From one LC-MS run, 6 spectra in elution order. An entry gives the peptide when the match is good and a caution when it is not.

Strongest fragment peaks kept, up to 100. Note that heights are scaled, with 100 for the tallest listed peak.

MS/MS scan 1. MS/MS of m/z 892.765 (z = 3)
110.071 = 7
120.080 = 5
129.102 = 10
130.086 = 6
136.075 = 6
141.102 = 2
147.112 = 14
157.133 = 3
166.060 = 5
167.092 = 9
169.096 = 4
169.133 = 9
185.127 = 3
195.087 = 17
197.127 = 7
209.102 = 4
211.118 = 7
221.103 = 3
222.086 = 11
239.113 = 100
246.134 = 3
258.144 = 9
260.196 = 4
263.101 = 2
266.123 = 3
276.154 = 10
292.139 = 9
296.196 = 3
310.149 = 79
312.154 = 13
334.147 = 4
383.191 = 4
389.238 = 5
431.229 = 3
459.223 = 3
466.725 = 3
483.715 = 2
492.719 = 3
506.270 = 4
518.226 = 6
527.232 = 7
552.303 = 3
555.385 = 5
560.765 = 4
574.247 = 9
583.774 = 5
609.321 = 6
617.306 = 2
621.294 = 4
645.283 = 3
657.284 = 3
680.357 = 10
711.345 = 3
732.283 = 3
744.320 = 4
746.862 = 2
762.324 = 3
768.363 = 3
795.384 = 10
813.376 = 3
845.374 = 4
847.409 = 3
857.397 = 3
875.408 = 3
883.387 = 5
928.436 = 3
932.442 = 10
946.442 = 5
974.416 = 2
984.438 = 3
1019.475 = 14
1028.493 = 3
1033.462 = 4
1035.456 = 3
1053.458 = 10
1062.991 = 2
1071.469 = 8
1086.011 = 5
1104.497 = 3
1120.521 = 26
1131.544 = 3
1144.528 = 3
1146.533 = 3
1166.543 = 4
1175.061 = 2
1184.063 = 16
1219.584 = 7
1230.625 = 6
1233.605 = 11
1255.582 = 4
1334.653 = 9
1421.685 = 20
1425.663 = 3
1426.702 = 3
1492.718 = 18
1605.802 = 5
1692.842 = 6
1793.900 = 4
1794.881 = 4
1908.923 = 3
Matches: unknown

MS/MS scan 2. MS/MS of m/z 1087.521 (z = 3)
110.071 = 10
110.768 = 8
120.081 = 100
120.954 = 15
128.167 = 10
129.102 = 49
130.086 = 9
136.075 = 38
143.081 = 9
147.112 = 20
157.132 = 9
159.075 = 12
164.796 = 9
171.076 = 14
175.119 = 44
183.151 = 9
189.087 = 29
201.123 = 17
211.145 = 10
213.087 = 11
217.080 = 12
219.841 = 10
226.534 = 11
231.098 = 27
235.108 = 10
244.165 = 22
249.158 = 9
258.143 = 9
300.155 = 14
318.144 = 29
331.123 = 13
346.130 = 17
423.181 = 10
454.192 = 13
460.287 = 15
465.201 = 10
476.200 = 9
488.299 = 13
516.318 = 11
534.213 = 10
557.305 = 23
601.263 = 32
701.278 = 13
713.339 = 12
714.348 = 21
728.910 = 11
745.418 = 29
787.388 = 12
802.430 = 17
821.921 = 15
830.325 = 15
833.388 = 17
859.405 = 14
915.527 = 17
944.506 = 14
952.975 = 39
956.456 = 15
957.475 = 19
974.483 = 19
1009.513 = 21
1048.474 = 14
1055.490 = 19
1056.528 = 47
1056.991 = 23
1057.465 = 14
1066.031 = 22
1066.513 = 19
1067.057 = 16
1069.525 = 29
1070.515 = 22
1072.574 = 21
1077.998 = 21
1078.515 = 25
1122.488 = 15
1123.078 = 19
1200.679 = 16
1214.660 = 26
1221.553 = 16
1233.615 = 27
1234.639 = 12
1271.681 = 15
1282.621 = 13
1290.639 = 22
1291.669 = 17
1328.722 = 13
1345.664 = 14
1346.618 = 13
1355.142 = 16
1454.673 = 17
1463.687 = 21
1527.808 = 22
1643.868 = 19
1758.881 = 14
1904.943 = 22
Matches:
- STFSEEN[Deamidated]GYNLIFDDAQQKQENQLTAIR (confidence 70%)
- STFSEENGYN[Deamidated]LIFDDAQQKQENQLTAIR (confidence 15%)
Peak assignments under the best match:
| m/z | ion |
|---|---|
| 120.081 | imm. F |
| 136.075 | imm. Y |
| 171.076 | b2-H2O |
| 175.119 | y1 |
| 189.087 | b2 |
| 318.144 | b3-H2O |
| 423.181 | b4 |
| 460.287 | y4 |
| 534.213 | b5-H2O |
| 728.910 | y12++ |
| 821.921 | y14++ |
| 944.506 | y8 |
| 952.975 | y16++ |
| 1009.513 | y17++ |
| 1072.574 | y9 |
| 1123.078 | y19++ |
| 1200.679 | y10 |
| 1290.639 | y22++ |
| 1328.722 | y11 |
| 1355.142 | y23++ |
| 1454.673 | y25-NH3++ |
| 1527.808 | y13 |
| 1904.943 | y16 |

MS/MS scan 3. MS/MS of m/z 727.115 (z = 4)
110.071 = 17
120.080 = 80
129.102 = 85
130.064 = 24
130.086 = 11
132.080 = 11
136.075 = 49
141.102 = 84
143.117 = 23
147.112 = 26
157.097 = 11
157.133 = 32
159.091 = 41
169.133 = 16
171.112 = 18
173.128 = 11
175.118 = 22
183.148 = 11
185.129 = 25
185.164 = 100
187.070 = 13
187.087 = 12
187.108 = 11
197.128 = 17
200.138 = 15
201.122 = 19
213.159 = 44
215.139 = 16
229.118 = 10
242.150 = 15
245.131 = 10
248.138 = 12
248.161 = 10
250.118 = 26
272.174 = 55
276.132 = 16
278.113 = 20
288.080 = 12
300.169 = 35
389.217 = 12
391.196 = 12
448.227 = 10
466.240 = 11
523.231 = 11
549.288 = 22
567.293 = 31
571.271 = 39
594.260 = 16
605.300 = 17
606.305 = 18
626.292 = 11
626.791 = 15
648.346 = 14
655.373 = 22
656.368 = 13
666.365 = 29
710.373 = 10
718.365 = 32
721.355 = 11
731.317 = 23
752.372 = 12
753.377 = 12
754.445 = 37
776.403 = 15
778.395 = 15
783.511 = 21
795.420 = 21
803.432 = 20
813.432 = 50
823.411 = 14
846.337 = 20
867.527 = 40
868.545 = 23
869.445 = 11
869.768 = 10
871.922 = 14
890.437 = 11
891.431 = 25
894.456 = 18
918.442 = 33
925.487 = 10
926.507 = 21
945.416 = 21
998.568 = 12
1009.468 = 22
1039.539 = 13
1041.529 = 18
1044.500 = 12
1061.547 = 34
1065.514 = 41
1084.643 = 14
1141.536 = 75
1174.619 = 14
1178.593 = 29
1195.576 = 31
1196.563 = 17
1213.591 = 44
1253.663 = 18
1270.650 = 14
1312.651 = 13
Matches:
- LWTN[Deamidated]GPIADKLQQGLQPVVDHATC[Carbamidomethyl]SR (confidence 80%)
Peak assignments:
| m/z | ion |
|---|---|
| 110.071 | imm. H |
| 159.091 | imm. W |
| 175.118 | y1 |
| 272.174 | a2 |
| 300.169 | b2 |
| 523.231 | y4 |
| 549.288 | b10++ |
| 571.271 | y10++ |
| 594.260 | y5 |
| 626.292 | y11-H2O++ |
| 626.791 | y11-NH3++ |
| 731.317 | y6 |
| 753.377 | b14-H2O++ |
| 778.395 | y21+++ |
| 846.337 | y7 |
| 869.445 | y24+++ |
| 945.416 | y8 |
| 1044.500 | y9 |
| 1141.536 | y10 |

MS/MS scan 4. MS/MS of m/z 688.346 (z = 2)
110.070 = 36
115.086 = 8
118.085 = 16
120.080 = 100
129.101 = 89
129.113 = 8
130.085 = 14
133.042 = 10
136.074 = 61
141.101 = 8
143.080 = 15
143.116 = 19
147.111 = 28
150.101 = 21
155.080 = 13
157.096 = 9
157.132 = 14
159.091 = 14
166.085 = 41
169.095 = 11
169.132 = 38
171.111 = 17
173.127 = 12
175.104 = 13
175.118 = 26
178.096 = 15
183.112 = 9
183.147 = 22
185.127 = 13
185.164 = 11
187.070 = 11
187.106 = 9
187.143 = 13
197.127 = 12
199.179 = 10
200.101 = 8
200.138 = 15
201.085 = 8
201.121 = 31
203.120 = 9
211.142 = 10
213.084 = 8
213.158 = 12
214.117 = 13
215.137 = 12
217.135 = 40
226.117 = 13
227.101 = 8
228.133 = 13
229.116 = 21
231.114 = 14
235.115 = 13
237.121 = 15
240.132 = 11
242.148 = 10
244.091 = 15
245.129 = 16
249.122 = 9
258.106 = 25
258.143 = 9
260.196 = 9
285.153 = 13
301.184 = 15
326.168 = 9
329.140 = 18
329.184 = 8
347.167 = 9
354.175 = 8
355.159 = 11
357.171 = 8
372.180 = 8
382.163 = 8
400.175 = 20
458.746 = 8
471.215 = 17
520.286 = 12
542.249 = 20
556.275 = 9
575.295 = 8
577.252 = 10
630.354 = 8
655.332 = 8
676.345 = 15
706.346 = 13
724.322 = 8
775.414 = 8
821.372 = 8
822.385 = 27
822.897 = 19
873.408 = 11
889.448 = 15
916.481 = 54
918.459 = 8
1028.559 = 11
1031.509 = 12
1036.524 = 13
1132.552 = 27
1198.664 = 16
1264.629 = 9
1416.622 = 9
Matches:
- AADAAAAIGEGLQAF (confidence 95%)
Elemental formula: C60H94N16O21; Order not shown by the fragments: G9-Q13
Peak assignments:
| m/z | ion |
|---|---|
| 115.086 | a2 |
| 120.080 | imm. F |
| 143.080 | b2 |
| 166.085 | y1 |
| 237.121 | y2 |
| 258.106 | b3 |
| 329.140 | b4 |
| 347.167 | y3-H2O |
| 382.163 | b5-H2O |
| 400.175 | b5 |
| 471.215 | b6 |
| 542.249 | b7 |
| 655.332 | b8 |

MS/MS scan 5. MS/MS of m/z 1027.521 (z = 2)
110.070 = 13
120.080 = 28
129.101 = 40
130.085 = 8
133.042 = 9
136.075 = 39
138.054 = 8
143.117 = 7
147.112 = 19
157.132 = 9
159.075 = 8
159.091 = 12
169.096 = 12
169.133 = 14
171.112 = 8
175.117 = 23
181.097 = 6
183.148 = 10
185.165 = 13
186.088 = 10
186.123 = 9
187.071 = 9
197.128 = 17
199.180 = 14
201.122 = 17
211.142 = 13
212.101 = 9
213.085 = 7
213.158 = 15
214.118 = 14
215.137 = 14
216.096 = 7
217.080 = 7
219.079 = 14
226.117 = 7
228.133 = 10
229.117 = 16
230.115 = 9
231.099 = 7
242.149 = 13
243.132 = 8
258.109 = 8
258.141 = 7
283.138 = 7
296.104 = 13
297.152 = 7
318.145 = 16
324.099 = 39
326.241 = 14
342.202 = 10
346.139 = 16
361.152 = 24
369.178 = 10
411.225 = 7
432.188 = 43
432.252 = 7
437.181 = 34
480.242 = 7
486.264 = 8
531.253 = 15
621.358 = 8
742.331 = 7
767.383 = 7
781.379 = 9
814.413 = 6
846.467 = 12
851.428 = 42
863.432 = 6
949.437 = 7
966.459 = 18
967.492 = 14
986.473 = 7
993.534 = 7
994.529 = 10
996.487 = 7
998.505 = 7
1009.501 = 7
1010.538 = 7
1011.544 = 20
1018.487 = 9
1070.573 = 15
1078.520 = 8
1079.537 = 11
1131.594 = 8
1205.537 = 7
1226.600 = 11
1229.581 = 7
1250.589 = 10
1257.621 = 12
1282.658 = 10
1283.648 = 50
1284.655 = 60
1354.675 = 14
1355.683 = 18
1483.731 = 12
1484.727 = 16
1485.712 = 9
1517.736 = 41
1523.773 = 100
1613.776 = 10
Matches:
- NVM[Oxidation]AVPTVFLN[Deamidated]GQSFLSGR (confidence 99%)
Elemental formula: C91H144N24O28S; Order not shown by the fragments: N1-V2, P6-V8, G12-F15, L16-G18
Peak assignments:
| m/z | ion |
|---|---|
| 120.080 | imm. F |
| 175.117 | y1 |
| 186.123 | a2 |
| 214.118 | b2 |
| 258.141 | int. LSG |
| 297.152 | b3-CH4SO |
| 318.145 | int. VM[Oxidation]A |
| 361.152 | b3 |
| 432.188 | b4 |
| 432.252 | y4 |
| 531.253 | b5 |
| 851.428 | y8 |
| 949.437 | y9-NH3 |
| 966.459 | y9 |
| 1070.573 | b10-H2O |
| 1079.537 | y10 |
| 1226.600 | y11 |
| 1523.773 | y14 |

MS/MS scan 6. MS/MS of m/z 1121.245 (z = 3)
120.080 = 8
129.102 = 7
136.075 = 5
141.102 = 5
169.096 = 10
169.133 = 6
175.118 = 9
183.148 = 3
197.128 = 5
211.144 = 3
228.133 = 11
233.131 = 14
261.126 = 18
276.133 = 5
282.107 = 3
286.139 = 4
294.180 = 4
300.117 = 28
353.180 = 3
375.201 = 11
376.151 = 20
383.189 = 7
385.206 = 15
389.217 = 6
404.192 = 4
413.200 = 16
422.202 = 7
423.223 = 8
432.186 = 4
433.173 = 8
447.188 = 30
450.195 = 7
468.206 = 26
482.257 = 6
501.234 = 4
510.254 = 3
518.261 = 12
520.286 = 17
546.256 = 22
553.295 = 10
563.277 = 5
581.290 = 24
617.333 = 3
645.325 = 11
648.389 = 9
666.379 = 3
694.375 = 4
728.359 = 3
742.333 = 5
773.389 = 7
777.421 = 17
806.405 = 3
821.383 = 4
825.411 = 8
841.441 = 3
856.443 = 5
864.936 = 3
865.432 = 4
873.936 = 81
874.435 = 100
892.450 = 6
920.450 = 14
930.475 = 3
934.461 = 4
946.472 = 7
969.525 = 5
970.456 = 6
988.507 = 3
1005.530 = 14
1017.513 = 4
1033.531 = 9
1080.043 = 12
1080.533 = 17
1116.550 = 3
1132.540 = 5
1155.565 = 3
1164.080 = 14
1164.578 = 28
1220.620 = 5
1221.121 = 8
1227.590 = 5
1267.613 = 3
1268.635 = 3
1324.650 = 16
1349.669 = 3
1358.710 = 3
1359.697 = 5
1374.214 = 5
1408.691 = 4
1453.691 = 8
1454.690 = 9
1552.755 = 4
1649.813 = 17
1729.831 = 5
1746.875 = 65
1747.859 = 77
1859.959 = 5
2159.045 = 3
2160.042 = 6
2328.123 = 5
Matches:
- M[Oxidation]LDAVVQFLPAPSDIPPVEGFDLDEKPTFR as its M+2 isotope (confidence 90%)
Elemental formula: C154H235N35O47S; Order not shown by the fragments: M1-L2, P10-A11, P12-D14, F21-D22, P27-F29
Peak assignments:
| m/z | ion |
|---|---|
| 120.080 | imm. F |
| 141.102 | int. PA-CO |
| 169.096 | int. PA |
| 175.118 | y1 |
| 183.148 | int. LP-CO |
| 197.128 | b2-CH4SO |
| 211.144 | int. LP |
| 228.133 | int. VQ |
| 233.131 | a2 |
| 261.126 | b2 |
| 276.133 | int. QF |
| 282.107 | int. PSD-H2O |
| 286.139 | int. DAV |
| 294.180 | int. PPV |
| 300.117 | int. PSD |
| 353.180 | int. PAPS |
| 375.201 | int. VQF |
| 376.151 | b3 |
| 383.189 | b4-CH4SO |
| 385.206 | int. DAVV |
| 389.217 | y6++ |
| 413.200 | int. PSDI |
| 423.223 | int. DIPP |
| 447.188 | b4 |
| 468.206 | int. PAPSD |
| 482.257 | b5-CH4SO |
| 510.254 | int. PSDIP |
| 518.261 | a5 |
| 520.286 | y4 |
| 546.256 | b5 |
| 581.290 | int. PAPSDI |
| 617.333 | a6 |
| 645.325 | b6 |
| 648.389 | y5 |
| 773.389 | b7 |
| 777.421 | y6 |
| 825.411 | y14++ |
| 864.936 | y15-H2O++ |
| 865.432 | y15-NH3++ |
| 873.936 | y15++ |
| 874.435 | y7-H2O |
| 892.450 | y7 |
| 920.450 | b8 |
| 930.475 | y16++ |
| 988.507 | y8-NH3 |
| 1005.530 | y8 |
| 1033.531 | b9 |
| 1080.043 | y19++ |
| 1155.565 | y21-NH3++ |
| 1164.080 | y21++ |
| 1164.578 | y21++ M+1 |
| 1220.620 | y22++ |
| 1221.121 | y22++ M+1 |
| 1267.613 | y10 |
| 1324.650 | y11 |
| 1349.669 | y24-NH3++ |
| 1453.691 | y12 |
| 1454.690 | y12 M+1 |
| 1552.755 | y13 |
| 1649.813 | y14 |
| 1729.831 | y15-NH3 |
| 1746.875 | y15 |
| 1859.959 | y16 |
| 2159.045 | y19 |
| 2160.042 | y19 M+1 |

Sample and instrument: Ex vivo fecal microbiota cultured with drugs; proteins trypsin-digested; label-free nanoLC-MS/MS on C18 tip column, 1 h gradient, Orbitrap Exploris 480, DDA top-15 HCD. Conditions of this sample: organism: human gut metagenome; material: feces (ex vivo cultured gut microbiota). The proteins underwent trypsin digestion. Tandem mass spectra were obtained on Orbitrap Exploris 480 by means of HCD fragmentation.